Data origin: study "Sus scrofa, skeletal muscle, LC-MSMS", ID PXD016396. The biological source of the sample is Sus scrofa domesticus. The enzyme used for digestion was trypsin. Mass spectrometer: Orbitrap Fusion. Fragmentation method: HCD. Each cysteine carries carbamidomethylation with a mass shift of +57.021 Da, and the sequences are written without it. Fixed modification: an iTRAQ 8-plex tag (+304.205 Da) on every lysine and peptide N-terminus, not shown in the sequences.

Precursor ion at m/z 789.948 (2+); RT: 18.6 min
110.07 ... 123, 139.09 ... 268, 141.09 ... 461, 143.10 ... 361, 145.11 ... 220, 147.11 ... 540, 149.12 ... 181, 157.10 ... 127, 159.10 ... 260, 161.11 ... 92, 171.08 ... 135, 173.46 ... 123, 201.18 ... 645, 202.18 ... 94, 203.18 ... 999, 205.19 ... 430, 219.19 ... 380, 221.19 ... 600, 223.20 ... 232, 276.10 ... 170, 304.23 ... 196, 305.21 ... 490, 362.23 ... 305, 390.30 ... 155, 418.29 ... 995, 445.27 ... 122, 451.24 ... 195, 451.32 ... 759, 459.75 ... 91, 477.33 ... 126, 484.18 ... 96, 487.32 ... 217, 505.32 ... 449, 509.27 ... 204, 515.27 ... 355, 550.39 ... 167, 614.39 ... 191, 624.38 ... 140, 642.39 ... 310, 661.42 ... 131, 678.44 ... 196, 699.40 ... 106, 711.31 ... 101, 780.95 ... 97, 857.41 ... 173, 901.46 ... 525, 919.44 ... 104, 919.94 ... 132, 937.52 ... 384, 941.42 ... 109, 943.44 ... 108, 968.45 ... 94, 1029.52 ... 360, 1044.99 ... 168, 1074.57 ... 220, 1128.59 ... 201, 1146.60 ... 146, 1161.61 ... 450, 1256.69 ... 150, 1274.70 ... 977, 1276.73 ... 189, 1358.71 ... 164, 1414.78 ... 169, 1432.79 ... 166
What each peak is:
418.29  b1
451.32  y1
901.46  b6
1161.61  y8
505.32  b2
937.52  y6
1029.52  b7
515.27  b7 2+
642.39  b3
1074.57  y7
487.32  b2-H2O
1128.59  b8
678.44  y3
451.24  b6 2+
614.39  a3
550.39  y2
390.30  a1
624.38  b3-H2O
661.42  y3-NH3
477.33  a2
110.07  imm H
699.40  b4
780.95  precursor-H2O 2+
Sequence: LSHGSDQVK
Certainty: high, 99%
Lower-ranked matches: n/a
Calculated mass: 1577.8987 Da; Explained intensity: 39%; Neutral mass: 1577.881 Da; Peptide ends: one end was not made by the enzyme